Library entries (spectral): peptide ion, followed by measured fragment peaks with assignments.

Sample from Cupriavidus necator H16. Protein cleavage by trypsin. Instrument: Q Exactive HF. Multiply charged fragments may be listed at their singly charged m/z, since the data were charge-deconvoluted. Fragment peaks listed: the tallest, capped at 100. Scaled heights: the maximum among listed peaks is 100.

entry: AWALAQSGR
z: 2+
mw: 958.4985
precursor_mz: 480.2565
mass: [101.072, 102.056, 110.071, 112.087, 115.087, 116.071, 120.082, 129.102, 130.065, 130.086, 132.081, 132.092, 136.077, 139.087, 141.066, 143.119, 157.133, 158.093, 159.091, 167.081, 169.098, 170.061, 171.113, 175.120, 182.964, 183.149, 185.109, 185.129, 186.746, 187.087, 200.104, 211.144, 211.893, 212.103, 230.129, 232.140, 238.116, 258.124, 302.147, 305.259, 309.153, 319.172, 329.160, 339.909, 430.204, 447.232, 508.290, 518.270, 607.356, 631.351, 678.396, 702.388, 712.377, 749.431, 876.395]
abundance: [5, 10, 9, 5, 4, 4, 7, 13, 35, 7, 58, 3, 4, 7, 5, 3, 16, 11, 22, 4, 4, 9, 9, 22, 3, 7, 7, 11, 3, 86, 7, 6, 14, 20, 60, 6, 5, 77, 6, 4, 4, 9, 19, 3, 4, 13, 4, 47, 5, 35, 7, 100, 4, 4, 5]
annotation: ["immonium Q", null, null, "immonium R-NH3", null, null, null, null, null, null, null, null, null, null, null, null, "AL-CO internal", "y1-NH3", "immonium W", null, null, null, null, "y1", null, null, null, "AL internal", null, null, "AQ internal", null, null, null, "a2", "y2", null, "b2", "y3-NH3", null, null, "y3", "b3", null, "y4-NH3", "y4", null, "y5", null, "y6", null, "y7", null, null, null]
Match probability: 99%

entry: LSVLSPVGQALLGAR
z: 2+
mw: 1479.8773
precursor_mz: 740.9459
mass: [120.081, 129.103, 130.065, 136.076, 147.113, 155.119, 159.113, 167.057, 168.941, 169.134, 173.128, 175.119, 183.113, 187.108, 201.124, 209.022, 222.638, 267.391, 282.182, 299.062, 300.193, 303.178, 351.202, 369.214, 459.157, 600.382, 785.461, 981.582, 1068.617, 1181.690]
abundance: [10, 8, 15, 15, 6, 6, 6, 7, 6, 12, 14, 11, 9, 14, 36, 7, 6, 6, 55, 12, 23, 8, 10, 11, 7, 7, 19, 100, 55, 13]
annotation: [null, null, null, null, null, null, "SV-CO internal", null, null, null, "a2", "y1", "b2-H2O", "SV internal", "b2", null, null, null, "b3-H2O", null, "b3", "y3", null, null, null, "y6", "y8", "y10", "y11", "y12"]
Match probability: 99%

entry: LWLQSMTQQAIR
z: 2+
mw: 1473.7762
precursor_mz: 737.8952
mass: [101.072, 104.053, 110.072, 113.108, 113.330, 120.082, 129.103, 130.065, 131.118, 132.081, 136.077, 141.102, 159.092, 169.098, 170.061, 175.119, 187.087, 198.088, 216.099, 225.123, 227.154, 242.149, 244.984, 255.150, 272.176, 288.131, 288.204, 296.197, 300.171, 316.131, 329.182, 359.241, 413.255, 428.231, 452.262, 487.299, 615.360, 716.408, 847.445, 934.477, 1045.518, 1062.536, 1064.533, 1090.620, 1140.584, 1170.670, 1175.625]
abundance: [8, 2, 2, 7, 2, 3, 3, 11, 10, 16, 2, 100, 24, 3, 3, 27, 29, 2, 3, 3, 5, 11, 2, 7, 66, 2, 3, 3, 97, 2, 2, 8, 6, 2, 2, 5, 5, 17, 7, 51, 9, 43, 3, 3, 2, 2, 50]
annotation: ["immonium Q", "immonium M", null, null, null, null, null, null, null, null, null, null, "immonium W", null, null, "y1", null, "QS-H2O internal", "QS internal", null, null, "LQ internal", null, null, "a2", null, "y2", null, "b2", null, "LQS internal", "y3", "b3", "WLQ internal", null, "y4", "y5", "y6", "y7", "y8", "y9-NH3", "y9", null, null, null, null, "y10"]
Match probability: 99%